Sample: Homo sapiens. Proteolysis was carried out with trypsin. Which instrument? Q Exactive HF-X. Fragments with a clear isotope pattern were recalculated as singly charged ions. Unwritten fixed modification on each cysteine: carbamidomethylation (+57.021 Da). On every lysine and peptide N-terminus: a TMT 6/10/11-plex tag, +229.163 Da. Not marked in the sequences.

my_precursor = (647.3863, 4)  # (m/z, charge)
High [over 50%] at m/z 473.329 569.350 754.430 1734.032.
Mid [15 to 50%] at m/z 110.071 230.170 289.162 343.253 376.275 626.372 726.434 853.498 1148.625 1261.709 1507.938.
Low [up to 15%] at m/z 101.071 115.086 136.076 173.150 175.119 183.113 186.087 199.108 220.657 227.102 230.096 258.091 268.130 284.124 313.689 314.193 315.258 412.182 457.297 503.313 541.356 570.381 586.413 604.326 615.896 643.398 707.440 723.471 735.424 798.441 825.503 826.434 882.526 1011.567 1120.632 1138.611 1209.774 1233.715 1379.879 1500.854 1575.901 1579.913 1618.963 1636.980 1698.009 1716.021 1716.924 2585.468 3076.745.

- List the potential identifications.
  LPEGQVPEGAGLKEHLPK
Confidence: 0.99
Runners-up: n/a

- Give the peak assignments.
  101.07 = imm Q; 110.07 = imm H; 186.09 = GQ internal; 199.11 = PE-CO internal; 227.10 = PE internal; 230.17 = whole tag; 284.12 = PEG internal; 315.26 = a1; 343.25 = b1; 376.28 = y1; 412.18 = PEGQ internal; 473.33 = y2; 503.31 = y10^3; 541.36 = a3; 569.35 = b3; 586.41 = y3; 626.37 = b4; 723.47 = y4; 726.43 = a5; 754.43 = b5; 825.50 = a6; 853.50 = b6; 1209.77 = y6; 1379.88 = y8; 1507.94 = y10; 1618.96 = y11-H2O; 1636.98 = y11; 1716.02 = y12-H2O; 1734.03 = y12

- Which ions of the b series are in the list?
  b1, b3, b4, b5 and b6.

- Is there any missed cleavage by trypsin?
  Missed sites: 1, after K13.

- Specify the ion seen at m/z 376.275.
  m/z 376.275 is assigned as y1, that is, the last residue (K), charge 1+.